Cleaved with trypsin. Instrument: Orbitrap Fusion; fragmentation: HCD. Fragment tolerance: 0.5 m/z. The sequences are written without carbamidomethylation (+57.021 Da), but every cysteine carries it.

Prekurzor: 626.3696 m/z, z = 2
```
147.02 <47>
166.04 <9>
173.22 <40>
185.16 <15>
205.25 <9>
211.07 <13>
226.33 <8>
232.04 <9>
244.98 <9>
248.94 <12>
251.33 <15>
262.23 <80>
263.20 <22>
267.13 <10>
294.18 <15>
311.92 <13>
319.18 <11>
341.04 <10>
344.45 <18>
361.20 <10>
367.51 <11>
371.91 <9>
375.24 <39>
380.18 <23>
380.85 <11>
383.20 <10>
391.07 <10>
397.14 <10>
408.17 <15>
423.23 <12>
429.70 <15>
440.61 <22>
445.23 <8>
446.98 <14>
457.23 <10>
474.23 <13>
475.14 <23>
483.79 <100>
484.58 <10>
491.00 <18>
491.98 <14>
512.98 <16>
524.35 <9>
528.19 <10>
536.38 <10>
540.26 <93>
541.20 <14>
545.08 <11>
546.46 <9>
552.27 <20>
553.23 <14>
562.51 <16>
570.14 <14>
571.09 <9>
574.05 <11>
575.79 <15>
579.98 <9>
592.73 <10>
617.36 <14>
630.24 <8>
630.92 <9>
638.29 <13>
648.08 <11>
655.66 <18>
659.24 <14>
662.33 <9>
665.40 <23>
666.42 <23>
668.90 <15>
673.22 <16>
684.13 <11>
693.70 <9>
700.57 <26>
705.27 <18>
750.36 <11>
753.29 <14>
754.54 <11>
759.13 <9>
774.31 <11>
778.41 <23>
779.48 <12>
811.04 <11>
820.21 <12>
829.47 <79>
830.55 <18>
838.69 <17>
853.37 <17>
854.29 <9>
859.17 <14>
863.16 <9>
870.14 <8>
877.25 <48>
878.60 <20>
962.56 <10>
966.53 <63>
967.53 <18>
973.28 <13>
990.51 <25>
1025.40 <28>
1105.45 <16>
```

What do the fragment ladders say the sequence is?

From precursor m/z 626.3696 and charge 2+, the neutral mass comes to 1250.725 Da.

y-ion ladder, read starting at the C-terminus, from H2O plus a proton (19.018):
y1 147.02: +128.00 = K/Q
y2 262.23: +115.21 = D
y3 375.24: +113.01 = L/I
y4 474.23: +98.99 = V
y6 700.57: +226.34 = a mass that would fit E + P, or L/I + L/I
y7 829.47: +128.90 = E
y8 966.53: +137.06 = H
MH+ - last y ion: 285.20 = a mass that would fit E + R, or V + W

b ions: N-terminus first, starting mass one proton (1.007):
b2 173.22: +172.21 = a mass that would fit A + T, or D + G
b4 423.23: +250.01 = a mass that would fit H + L/I, or S + Y
b5 552.27: +129.04 = E
b6 665.40: +113.13 = L/I
b7 778.41: +113.01 = L/I
b8 877.25: +98.84 = V
b9 990.51: +113.26 = L/I
The gap from the last b ion to the whole peptide (MH+, less water) is 243.21, which corresponds to a mass that would fit D + K/Q, or E + N, or G + W, or R + S

From b 173.22, y 966.53 and the neutral mass: 112.99 = L/I

These steps get as far as <172.21>LHELLVLD(K/Q), leaving the gaps open. L stands for leucine or isoleucine, which have the same mass.

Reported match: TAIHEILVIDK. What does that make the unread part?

172.21 Da is TA, whose residues add up to 172.085.
Total: 1250.723 Da calculated, 1250.725 Da from the precursor.

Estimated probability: 99%
Explained peaks: y1 (147.02), b2 (173.22), y2 (262.23), y3 (375.24), b4 (423.23), y4 (474.23), y8++ (483.79), y9++ (540.26), b5 (552.27), parent-H2O++ (617.36), b6 (665.40), y6 (700.57), b7 (778.41), b7 isotope (779.48), y7 (829.47), y7 isotope (830.55), b8 (877.25), y8 (966.53), y8 isotope (967.53), b9 (990.51)